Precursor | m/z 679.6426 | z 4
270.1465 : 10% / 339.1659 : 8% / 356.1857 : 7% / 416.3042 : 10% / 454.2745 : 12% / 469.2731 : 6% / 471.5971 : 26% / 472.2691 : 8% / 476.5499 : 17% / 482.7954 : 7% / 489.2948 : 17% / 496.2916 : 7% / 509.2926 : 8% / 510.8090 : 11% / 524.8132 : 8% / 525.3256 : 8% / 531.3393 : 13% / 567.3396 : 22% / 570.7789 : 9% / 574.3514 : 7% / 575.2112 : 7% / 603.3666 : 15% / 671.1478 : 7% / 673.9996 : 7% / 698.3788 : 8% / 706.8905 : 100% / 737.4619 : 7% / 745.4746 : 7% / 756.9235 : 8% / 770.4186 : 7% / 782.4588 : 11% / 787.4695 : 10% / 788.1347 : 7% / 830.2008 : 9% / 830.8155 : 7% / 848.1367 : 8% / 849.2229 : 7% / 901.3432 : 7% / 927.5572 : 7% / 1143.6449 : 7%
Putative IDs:
1) GVAGALRPLVQAAVPATSESPVLDLKR (fairly confident)
Formula: C120H207N35O36; Backbone bonds with an ion: 7 of 26; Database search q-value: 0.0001; Protein: Cytochrome b-c1 complex subunit Rieske, mitochondrial (UQCRFS1, P13272); Residues: 21-47
Peak assignments: 416.3042 = y3 | 927.5572 = y8 | 1143.6449 = y10 | 706.8905 = y13++ | 471.5971 = y13+++ | 787.4695 = y22+++ | 356.1857 = b5 | 469.2731 = b6 | 567.3396 = b12++ | 698.3788 = y13-NH3++ | 270.1465 = internal PAT

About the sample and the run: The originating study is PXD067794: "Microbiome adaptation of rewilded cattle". organism=Bos taurus. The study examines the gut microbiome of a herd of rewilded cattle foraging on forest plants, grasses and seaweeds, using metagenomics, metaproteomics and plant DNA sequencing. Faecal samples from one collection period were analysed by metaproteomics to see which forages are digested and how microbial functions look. Experimental condition: material: feces; setting: rewilded free-ranging herd, forest and coastal foraging; extract: microbial cell protein, in-gel tryptic digest. Proteolysis was carried out with trypsin. Mass spectrometer: timsTOF Pro.